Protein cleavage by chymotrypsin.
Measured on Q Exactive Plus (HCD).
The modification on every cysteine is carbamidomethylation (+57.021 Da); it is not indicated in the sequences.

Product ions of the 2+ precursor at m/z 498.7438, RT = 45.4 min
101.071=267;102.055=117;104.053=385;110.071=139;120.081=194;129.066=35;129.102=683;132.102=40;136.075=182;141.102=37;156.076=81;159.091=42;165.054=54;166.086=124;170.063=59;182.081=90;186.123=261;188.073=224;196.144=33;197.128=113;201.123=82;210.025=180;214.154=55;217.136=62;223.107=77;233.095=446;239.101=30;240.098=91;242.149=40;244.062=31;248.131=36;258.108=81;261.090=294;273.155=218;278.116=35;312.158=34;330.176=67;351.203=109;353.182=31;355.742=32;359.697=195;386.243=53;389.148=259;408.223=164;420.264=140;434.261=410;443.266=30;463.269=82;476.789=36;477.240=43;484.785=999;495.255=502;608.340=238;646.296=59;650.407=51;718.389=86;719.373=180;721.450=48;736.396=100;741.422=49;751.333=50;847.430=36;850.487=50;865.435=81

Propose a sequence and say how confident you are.
MEQISGKGF [0.99]

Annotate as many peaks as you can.
y1 (166.086), y2 (223.107), y3 (351.203), y4 (408.223), y5 (495.255), y5^2 (248.131), y6 (608.340), y7 (736.396), y8 (865.435), b2 (261.090), b3 (389.148), y5-H2O (477.240), y7-H2O (718.389), y7-NH3 (719.373), y7-H2O^2 (359.697), y8-H2O (847.430), a2 (233.095), internal SGK (273.155), internal SGKG (330.176), Imm-Q (101.071), Imm-E (102.055), Imm-M (104.053), Imm-F (120.081)